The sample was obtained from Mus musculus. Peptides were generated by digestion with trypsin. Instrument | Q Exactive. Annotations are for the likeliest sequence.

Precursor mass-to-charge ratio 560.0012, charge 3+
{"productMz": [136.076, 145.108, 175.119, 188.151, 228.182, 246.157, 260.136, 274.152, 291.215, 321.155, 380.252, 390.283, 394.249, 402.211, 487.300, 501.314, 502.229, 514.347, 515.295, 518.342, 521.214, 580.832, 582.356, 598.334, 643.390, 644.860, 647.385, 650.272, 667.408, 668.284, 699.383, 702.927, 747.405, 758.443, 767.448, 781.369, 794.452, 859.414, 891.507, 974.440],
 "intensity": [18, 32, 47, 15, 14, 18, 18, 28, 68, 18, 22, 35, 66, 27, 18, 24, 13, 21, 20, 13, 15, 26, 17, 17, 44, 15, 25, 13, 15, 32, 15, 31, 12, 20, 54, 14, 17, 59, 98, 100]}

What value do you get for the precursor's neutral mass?
Taking the proton mass 1.00728 off the m/z and then multiplying by 3 gives 1676.982 Da.

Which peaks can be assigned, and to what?
| m/z | ion |
|---|---|
| 291.215 | y1 +K[+144.1021] |
| 390.283 | y2 +V |
| 518.342 | y3 +Q |
| 647.385 | y4 +E |
| 794.452 | y5 +F |
| 891.507 | y6 +P |
| 582.356 | y7^2 +K[+144.1021] |
| 667.408 | y9^2 +GL |
| 702.927 | y10^2 +A |
| 274.152 | b1 +[+144.1021]-E |
| 402.211 | b3 +AG |
| 515.295 | b4 +L |
| 394.249 | b5^2 +K[+144.1021] |
| 580.832 | b8^2 +PFE |
| 644.860 | b9^2 +Q |
| 501.314 | y3-17 |
| 246.157 | a1 |
| 487.300 | a4 |
| 502.229 | int. PFEQ |
| 514.347 | int. AGLK[+144.1021] |
| 145.108 | cleaved tag |

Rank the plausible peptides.
[+144.1021]-EAGLK[+144.1021]PFEQVK[+144.1021]
Conf.: confident

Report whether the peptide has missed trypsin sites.
The peptide contains none.

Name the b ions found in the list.
b1, b3, b4, b5, b8 and b9.

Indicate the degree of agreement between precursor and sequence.
A theoretical m/z of 560.0015 puts the error at -0.5 ppm.